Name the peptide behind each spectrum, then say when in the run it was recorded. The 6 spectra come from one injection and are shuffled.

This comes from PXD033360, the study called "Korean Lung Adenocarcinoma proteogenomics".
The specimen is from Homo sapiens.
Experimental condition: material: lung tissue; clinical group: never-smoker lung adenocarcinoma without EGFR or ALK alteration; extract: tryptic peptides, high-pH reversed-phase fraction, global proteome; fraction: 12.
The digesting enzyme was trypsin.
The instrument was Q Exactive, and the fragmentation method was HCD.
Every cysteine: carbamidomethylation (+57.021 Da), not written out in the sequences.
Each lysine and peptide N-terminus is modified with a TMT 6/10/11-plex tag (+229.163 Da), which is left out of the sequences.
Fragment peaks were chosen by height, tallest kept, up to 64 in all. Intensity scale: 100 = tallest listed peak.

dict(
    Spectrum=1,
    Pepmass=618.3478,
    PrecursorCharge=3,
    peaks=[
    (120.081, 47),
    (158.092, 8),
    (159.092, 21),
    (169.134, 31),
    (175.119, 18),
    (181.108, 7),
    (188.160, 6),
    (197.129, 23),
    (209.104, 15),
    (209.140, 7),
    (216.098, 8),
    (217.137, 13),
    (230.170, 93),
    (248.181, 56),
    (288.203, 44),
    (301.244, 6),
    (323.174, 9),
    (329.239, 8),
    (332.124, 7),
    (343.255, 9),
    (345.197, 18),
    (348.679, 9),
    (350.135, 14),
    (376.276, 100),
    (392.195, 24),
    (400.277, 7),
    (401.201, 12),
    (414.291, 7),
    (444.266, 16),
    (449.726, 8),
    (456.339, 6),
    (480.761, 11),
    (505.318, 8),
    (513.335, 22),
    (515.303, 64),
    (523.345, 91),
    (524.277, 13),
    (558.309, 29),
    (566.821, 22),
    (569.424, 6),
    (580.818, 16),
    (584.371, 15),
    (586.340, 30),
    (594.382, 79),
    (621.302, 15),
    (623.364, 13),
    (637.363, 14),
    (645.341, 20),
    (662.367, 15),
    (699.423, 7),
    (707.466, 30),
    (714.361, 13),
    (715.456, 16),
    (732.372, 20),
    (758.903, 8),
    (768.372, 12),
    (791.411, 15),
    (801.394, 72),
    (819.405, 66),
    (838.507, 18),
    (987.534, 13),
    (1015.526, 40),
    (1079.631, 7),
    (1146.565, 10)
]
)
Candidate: DVNSSSPVMLAFK (0.99)
Identified fragments:
F immonium	120.08
PV-CO internal	169.13
PV internal	197.13
cleaved tag	230.17
b1	345.20
y1	376.28
b2	444.27
y2	523.35
b3	558.31
y3	594.38
b4	645.34
y4	707.47
b5-H2O	714.36
b5	732.37
a6	791.41
b6-H2O	801.39
b6	819.41
y5	838.51
a8	987.53
b8	1015.53
b9	1146.57
Eluted at 160.7 min

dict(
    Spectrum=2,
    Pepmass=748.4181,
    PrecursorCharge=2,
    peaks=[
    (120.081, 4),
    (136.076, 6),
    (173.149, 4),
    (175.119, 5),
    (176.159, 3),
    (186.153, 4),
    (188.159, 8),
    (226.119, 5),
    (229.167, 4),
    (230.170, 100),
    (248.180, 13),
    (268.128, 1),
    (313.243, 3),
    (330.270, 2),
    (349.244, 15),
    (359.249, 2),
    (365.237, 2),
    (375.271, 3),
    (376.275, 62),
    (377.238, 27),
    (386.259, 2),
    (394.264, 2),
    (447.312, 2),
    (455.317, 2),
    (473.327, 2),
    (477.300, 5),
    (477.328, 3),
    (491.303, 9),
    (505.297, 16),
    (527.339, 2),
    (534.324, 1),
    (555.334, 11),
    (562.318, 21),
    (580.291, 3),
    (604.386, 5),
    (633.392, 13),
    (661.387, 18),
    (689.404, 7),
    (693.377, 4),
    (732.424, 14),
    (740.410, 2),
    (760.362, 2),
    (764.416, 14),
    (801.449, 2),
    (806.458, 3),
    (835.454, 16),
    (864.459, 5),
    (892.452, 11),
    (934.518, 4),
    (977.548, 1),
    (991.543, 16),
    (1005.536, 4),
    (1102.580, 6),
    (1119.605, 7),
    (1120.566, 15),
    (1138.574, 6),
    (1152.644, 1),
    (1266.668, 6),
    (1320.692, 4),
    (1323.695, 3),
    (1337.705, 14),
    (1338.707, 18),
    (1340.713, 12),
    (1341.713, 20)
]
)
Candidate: FQGVACLDK (0.99)
Identified fragments:
F immonium	120.08
cleaved tag	230.17
a1	349.24
y1-NH3	359.25
y1	376.28
b1	377.24
a2	477.30
y2	491.30
b2	505.30
a3	534.32
b3	562.32
y3	604.39
a4	633.39
b4	661.39
b5	732.42
y4	764.42
y5	835.45
a6	864.46
b6	892.45
y6	934.52
a7	977.55
y7	991.54
b7	1005.54
y8-NH3	1102.58
y8	1119.61
b8	1120.57
Eluted at 143.3 min

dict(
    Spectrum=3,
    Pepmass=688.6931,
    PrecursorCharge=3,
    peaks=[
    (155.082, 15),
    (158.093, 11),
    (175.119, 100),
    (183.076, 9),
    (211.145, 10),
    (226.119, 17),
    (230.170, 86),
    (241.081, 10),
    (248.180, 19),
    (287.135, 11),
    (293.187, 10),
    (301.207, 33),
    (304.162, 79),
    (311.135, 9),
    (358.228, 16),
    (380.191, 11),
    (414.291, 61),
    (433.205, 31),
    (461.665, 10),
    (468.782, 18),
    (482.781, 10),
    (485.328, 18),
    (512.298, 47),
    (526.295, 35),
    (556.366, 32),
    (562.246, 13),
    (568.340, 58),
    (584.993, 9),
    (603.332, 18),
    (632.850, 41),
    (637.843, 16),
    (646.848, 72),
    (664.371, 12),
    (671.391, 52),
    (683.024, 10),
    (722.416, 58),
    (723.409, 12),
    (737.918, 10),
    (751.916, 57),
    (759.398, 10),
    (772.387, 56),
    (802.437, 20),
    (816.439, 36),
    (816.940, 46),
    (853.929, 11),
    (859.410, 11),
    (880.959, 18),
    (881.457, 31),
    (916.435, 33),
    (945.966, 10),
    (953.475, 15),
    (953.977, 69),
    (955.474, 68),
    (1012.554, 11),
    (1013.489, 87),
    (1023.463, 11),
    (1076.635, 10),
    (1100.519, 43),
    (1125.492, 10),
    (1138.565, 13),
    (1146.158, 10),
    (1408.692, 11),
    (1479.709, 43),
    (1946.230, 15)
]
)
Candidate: QARPGPQSPGSPLEEER (0.99)
Identified fragments:
PG internal	155.08
y1-NH3	158.09
y1	175.12
PL internal	211.15
PQ internal	226.12
cleaved tag	230.17
y2-NH3	287.14
b3++	293.19
y2	304.16
b1	358.23
PGPQ internal	380.19
y3	433.21
b7++	482.78
b8++	526.30
y4	562.25
b3-NH3	568.34
b10++	603.33
b11-H2O++	637.84
b11++	646.85
p-NH3+++	683.02
b5-NH3	722.42
b13++	751.92
y6	772.39
b14++	816.44
b14++ 13C	816.94
y16++	853.93
y7	859.41
b15++	880.96
b15++ 13C	881.46
y8	916.44
y9	1013.49
y10	1100.52
y14	1479.71
Eluted at 93.6 min

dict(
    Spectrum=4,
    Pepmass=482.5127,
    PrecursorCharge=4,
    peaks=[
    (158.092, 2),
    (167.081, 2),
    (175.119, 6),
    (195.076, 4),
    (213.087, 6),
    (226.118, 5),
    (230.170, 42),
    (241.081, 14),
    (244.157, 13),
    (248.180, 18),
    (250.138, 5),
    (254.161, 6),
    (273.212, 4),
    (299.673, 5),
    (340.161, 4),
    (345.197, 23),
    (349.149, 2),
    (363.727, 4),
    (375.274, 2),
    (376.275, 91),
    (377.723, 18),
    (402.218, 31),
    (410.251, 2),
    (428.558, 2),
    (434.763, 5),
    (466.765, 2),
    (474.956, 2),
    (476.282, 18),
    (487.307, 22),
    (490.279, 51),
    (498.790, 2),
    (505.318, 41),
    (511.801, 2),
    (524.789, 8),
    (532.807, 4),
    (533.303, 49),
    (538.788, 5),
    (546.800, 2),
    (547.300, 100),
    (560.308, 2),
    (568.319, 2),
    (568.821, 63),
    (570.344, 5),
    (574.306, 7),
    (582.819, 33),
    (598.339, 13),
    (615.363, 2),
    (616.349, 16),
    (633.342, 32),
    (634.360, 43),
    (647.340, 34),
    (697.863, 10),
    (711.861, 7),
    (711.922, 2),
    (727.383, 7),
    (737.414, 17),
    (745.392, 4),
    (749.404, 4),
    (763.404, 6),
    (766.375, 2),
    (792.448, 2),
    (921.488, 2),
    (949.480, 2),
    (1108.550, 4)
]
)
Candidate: DGPVRPQNAEEEK (0.99)
Identified fragments:
PQ internal	226.12
cleaved tag	230.17
y2-H2O++	244.16
RP internal	254.16
PQN internal	340.16
b1	345.20
y1	376.28
b5++	377.72
b2	402.22
GPVR internal	410.25
y2-H2O	487.31
b7++	490.28
y2	505.32
b8-NH3++	538.79
b8++	547.30
a4	570.34
b9-NH3++	574.31
b9++	582.82
b4	598.34
y3-H2O	616.35
y3	634.36
b10++	647.34
b11++	711.86
b5-NH3	737.41
y4-H2O	745.39
y4	763.40
Eluted at 89.7 min

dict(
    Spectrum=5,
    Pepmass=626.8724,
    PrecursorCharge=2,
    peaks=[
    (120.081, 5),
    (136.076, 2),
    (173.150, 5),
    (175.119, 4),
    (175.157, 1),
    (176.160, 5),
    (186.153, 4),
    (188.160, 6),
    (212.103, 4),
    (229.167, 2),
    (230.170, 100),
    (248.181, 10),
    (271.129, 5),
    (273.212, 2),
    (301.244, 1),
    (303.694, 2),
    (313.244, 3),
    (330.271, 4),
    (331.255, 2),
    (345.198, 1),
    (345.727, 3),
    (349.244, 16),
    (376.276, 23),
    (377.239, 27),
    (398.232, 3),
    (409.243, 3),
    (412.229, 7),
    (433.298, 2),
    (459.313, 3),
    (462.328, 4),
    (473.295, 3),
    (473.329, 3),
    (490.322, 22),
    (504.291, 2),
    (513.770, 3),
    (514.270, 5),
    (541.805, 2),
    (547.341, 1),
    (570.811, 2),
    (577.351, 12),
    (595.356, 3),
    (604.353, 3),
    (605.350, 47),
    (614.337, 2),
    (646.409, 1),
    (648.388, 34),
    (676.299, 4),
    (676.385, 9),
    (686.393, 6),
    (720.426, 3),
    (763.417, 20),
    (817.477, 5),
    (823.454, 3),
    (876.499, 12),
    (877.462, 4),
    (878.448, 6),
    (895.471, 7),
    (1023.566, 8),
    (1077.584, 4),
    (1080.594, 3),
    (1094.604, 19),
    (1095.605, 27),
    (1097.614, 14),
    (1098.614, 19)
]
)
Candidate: FIDASNK (0.90)
Identified fragments:
F immonium	120.08
cleaved tag	230.17
a1	349.24
y1	376.28
b1	377.24
a2	462.33
y2-NH3	473.30
b2	490.32
y3	577.35
b3	605.35
y4	648.39
b4	676.39
b5	763.42
y6	876.50
b6	877.46
Eluted at 126.2 min

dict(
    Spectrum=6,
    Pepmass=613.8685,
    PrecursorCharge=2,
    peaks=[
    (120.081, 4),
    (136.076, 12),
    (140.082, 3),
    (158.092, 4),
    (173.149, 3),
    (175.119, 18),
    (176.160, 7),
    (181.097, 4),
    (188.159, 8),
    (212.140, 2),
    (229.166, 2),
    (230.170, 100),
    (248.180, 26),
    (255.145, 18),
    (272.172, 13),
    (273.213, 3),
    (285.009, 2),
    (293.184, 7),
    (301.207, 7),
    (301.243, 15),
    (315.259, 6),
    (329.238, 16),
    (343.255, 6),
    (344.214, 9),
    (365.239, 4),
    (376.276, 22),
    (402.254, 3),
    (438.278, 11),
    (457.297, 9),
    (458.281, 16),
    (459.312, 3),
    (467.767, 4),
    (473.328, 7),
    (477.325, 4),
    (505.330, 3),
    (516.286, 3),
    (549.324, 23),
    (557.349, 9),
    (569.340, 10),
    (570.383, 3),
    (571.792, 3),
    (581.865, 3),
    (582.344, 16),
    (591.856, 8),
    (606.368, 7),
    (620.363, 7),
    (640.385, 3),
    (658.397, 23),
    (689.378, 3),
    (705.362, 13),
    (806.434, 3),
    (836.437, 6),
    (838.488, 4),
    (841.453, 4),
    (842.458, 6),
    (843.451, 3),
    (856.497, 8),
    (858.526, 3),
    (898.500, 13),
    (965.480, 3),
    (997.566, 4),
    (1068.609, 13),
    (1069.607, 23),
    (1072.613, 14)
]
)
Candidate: VEVTPTVPR (0.99)
Identified fragments:
y1-NH3	158.09
y1	175.12
cleaved tag	230.17
y2-NH3	255.15
y2	272.17
a1	301.24
b1	329.24
b2	458.28
b3	557.35
y5	569.34
b4-H2O	640.39
b4	658.40
b6-H2O	838.49
b6	856.50
y8	898.50
Eluted at 118.5 min